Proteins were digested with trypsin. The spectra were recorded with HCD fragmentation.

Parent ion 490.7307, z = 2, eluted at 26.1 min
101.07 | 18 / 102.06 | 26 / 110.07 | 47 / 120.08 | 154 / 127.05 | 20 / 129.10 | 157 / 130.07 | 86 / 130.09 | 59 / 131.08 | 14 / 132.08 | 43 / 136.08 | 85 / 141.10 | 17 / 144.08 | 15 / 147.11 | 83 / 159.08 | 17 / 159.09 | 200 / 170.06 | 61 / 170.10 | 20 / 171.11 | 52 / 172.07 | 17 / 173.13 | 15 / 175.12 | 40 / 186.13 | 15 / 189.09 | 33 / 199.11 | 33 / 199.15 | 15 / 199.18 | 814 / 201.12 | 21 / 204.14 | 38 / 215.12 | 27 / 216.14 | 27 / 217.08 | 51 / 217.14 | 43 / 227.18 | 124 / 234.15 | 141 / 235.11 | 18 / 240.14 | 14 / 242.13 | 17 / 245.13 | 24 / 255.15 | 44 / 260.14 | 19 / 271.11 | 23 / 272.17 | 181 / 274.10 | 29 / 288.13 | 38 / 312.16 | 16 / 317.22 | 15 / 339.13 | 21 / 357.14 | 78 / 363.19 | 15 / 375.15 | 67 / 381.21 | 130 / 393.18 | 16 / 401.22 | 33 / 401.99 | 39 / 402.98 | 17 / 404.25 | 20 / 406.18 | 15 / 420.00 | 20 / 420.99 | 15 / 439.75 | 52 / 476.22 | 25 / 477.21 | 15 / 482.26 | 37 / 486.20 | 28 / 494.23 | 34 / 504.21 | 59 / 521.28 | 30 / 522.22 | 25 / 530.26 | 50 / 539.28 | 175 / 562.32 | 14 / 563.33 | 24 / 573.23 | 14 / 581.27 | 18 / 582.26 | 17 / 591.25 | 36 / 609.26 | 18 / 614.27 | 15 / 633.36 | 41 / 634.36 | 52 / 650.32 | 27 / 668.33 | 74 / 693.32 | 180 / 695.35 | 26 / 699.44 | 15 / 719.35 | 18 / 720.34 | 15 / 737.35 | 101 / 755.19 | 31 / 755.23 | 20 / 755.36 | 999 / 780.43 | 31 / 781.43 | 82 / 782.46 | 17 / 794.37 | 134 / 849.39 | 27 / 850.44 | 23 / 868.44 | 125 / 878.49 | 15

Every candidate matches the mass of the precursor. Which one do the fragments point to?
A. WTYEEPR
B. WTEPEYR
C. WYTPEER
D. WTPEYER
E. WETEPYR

Answer: A

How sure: near certain
Marked peaks: immonium E (102.06), immonium Y (136.08), immonium W (159.09), y1 (175.12), y2-NH3 (255.15), a2 (260.14), y2 (272.17), b2 (288.13), y3 (401.22), y4 (530.26), y5 (693.32), y6 (794.37)
Further peaks fit a co-eluting peptide: LISEGTFSK, charge 2, m/z 491.27; its peaks: y1 (147.11), b2 (227.18), y2 (234.15), y3 (381.21), y4 (482.26), y5 (539.28), y6 (668.33), y7 (755.36), y8 (868.44)